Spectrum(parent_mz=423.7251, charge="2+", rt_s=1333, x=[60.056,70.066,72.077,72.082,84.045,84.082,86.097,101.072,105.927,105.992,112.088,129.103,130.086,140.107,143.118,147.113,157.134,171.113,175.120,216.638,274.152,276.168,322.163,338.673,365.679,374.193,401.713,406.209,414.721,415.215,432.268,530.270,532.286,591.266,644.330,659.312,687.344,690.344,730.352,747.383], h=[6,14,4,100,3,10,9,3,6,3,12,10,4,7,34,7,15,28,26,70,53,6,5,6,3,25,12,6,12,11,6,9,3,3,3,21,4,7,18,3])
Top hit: VAEDRTR [99%]
Modified residues: none
Elemental formula: C33H59N13O13
Precursor mass error: +0.1 ppm
Intensity explained: 64%
Protein: Polypeptide N-acetylgalactosaminyltransferase 2 (GALNT2, Q10471)
Species: Homo sapiens
Interpreted peaks: 72.082: imm. V; 84.045: imm. E-H2O; 112.088: imm. R-NH3; 143.118: a(2); 171.113: b(2); 175.120: y(1); 274.152: y(4)++; 276.168: y(2); 338.673: y(5)++; 365.679: y(6)-NH3++; 374.193: y(6)++; 414.721: prec-H2O++; 415.215: prec-NH3++; 432.268: y(3); 530.270: y(4)-NH3; 659.312: y(5)-NH3; 730.352: y(6)-NH3; 747.383: y(6)

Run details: Source species: Homo sapiens. Conditions of this sample: strain: U2OS; material: cells (histone gel bands from total extract). Digestion was done with trypsin. The instrument was Q Exactive HF, and the fragmentation method was HCD.